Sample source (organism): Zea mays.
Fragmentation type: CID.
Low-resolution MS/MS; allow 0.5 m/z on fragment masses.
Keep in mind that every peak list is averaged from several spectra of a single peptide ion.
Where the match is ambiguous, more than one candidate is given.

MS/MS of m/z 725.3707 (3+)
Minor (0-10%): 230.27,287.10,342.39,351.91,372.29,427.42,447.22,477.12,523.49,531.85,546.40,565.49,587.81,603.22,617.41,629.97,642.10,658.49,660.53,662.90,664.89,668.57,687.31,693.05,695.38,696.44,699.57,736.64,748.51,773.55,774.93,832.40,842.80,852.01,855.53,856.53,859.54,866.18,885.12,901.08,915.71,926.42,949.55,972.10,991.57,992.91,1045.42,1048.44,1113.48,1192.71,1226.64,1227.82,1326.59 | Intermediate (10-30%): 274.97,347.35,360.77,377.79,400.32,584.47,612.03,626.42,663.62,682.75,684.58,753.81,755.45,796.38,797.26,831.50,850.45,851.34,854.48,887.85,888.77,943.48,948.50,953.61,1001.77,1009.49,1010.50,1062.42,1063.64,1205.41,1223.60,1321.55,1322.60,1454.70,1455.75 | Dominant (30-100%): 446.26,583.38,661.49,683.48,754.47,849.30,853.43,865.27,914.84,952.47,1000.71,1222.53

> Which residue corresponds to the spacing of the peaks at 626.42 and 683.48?
The residue matching the gap of 57.06 is glycine (G), residue mass 57.02.

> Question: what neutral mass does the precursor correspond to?
The m/z less the proton mass (1.00728), all multiplied by 3, is 2173.090 Da.

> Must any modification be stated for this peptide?
Yes, the peptide carries a TMT 6/10/11-plex tag on the N-terminus and carbamidomethylation on C9.

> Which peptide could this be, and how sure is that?
[TMT6plex]-GIPEGAVVC[Carbamidomethyl]NVEHHVGDR
P(correct): 99%

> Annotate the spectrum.
347.35 [y3], 446.26 [y4], 583.38 [y5], 360.77 [y6²⁺], 849.30 [y7], 948.50 [y8], 1062.42 [y9], 531.85 [y9²⁺], 1222.53 [y10], 612.03 [y10²⁺], 1321.55 [y11], 661.49 [y11²⁺], 774.93 [y14²⁺], 887.85 [y16²⁺], 287.10 [b1], 400.32 [b2], 626.42 [b4], 683.48 [b5], 754.47 [b6], 853.43 [b7], 952.47 [b8], 1226.64 [b10], 663.62 [b11²⁺], 1454.70 [b12], 796.38 [b13²⁺], 865.27 [b14²⁺], 914.84 [b15²⁺], 943.48 [b16²⁺], 1000.71 [b17²⁺], 991.57 [b17-H2O²⁺], 372.29 [a2], 447.22 [y4 M+1], 584.47 [y5 M+1], 684.58 [b5 M+1], 755.45 [b6 M+1], 850.45 [y7 M+1], 854.48 [b7 M+1], 949.55 [y8 M+1], 953.61 [b8 M+1], 1223.60 [y10 M+1], 1227.82 [b10 M+1], 1322.60 [y11 M+1], 1455.75 [b12 M+1]

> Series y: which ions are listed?
y3, y4, y5, y6, y7, y8, y9, y10, y11, y14 and y16.